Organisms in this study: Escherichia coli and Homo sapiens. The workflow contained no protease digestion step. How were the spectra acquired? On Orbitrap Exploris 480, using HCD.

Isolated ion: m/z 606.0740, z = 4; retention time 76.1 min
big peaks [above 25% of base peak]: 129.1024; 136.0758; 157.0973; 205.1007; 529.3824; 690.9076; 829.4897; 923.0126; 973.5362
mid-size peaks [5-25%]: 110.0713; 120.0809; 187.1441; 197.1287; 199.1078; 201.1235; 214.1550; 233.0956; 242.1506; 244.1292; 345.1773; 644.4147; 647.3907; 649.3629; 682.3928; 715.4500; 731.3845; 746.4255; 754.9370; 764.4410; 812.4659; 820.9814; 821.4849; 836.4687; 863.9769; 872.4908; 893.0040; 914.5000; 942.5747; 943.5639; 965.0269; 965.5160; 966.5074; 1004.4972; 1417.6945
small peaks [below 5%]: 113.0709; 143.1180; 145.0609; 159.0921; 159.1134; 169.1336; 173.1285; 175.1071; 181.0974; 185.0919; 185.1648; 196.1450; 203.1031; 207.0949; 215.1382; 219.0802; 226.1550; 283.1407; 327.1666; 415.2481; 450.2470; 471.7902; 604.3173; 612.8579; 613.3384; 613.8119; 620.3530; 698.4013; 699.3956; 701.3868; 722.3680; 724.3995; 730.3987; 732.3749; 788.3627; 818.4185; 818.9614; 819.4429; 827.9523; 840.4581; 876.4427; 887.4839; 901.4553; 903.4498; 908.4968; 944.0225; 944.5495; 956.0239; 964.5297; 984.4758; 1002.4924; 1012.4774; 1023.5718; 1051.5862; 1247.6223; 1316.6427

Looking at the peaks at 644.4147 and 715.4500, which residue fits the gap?
Gap 71.0353: alanine (A), residue mass 71.0371.

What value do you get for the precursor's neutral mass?
Evaluating 4 × (m/z − 1.00728) gives 2420.267 Da.

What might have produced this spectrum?
TMSGVTTCLRFPGQLNADLRKL (98%)

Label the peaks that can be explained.
imm. F	120.0809
GV-CO internal	129.1024
SG internal	145.0609
GV internal	157.0973
VT-CO internal	173.1285
TT-CO internal	175.1071
TT-H2O internal	185.0919
VT internal	201.1235
TT internal	203.1031
a2+	205.1007
QL-CO internal	214.1550
MS internal	219.0802
b2+	233.0956
QL internal	242.1506
SGV internal	244.1292
PGQ internal	283.1407
SGVT internal	345.1773
y7++	415.2481
y8++	471.7902
y4+	529.3824
y11++	612.8579
y5+	644.4147
y17+++	649.3629
y19+++	701.3868
y6+	715.4500
y20+++	730.3987
y13++	764.4410
y7-NH3+	812.4659
y14++	820.9814
y14++ 13C	821.4849
y7+	829.4897
y15-NH3++	863.9769
y15++	872.4908
y16-NH3++	914.5000
y16++	923.0126
y8+	942.5747
y17-H2O++	964.5297
y17-NH3++	965.0269
y17++	973.5362
y19++	1051.5862